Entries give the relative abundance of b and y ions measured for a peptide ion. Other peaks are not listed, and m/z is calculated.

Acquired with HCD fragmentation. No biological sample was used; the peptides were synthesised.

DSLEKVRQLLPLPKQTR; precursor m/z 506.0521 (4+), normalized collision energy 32
* 175.119 -> 182 [y1]
* 203.066 -> 182 [b2]
* 276.167 -> 45 [y2]
* 315.190 -> 659 [y5²⁺]
* 316.150 -> 23 [b3]
* 404.225 -> 318 [y3]
* 420.259 -> 159 [y7²⁺]
* 445.193 -> 45 [b4]
* 450.617 -> 23 [y11³⁺]
* 478.762 -> 45 [b8²⁺]
* 483.640 -> 114 [y12³⁺]
* 497.296 -> 68 [b13³⁺]
* 526.339 -> 272 [y13³⁺]
* 532.320 -> 227 [y4]
* 535.304 -> 250 [b9²⁺]
* 569.353 -> 681 [y14³⁺]
* 591.846 -> 477 [b10²⁺]
* 607.047 -> 454 [y15³⁺]
* 629.373 -> 999 [y5]
* 636.058 -> 91 [y16³⁺]
* 640.372 -> 204 [b11²⁺]
* 696.914 -> 136 [b12²⁺]
* 742.457 -> 45 [y6]
* 839.510 -> 250 [y7]

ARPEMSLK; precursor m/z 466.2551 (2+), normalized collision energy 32
* 147.113 -> 839 [y1]
* 228.146 -> 210 [b2]
* 260.197 -> 180 [y2]
* 293.144 -> 20 [b5²⁺]
* 336.660 -> 100 [b6²⁺]
* 347.229 -> 90 [y3]
* 352.686 -> 70 [y6²⁺]
* 430.737 -> 20 [y7²⁺]
* 454.241 -> 320 [b4]
* 478.269 -> 90 [y4]
* 585.281 -> 310 [b5]
* 607.312 -> 20 [y5]
* 672.313 -> 999 [b6]
* 704.365 -> 280 [y6]
* 785.397 -> 519 [b7]

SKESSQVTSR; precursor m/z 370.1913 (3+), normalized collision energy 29
* 175.119 -> 210 [y1]
* 182.103 -> 50 [y3²⁺]
* 216.134 -> 80 [b2]
* 260.124 -> 10 [b5²⁺]
* 262.151 -> 230 [y2]
* 345.177 -> 80 [b3]
* 363.199 -> 999 [y3]
* 432.209 -> 80 [b4]
* 462.267 -> 519 [y4]
* 519.241 -> 70 [b5]
* 590.326 -> 30 [y5]
* 647.299 -> 110 [b6]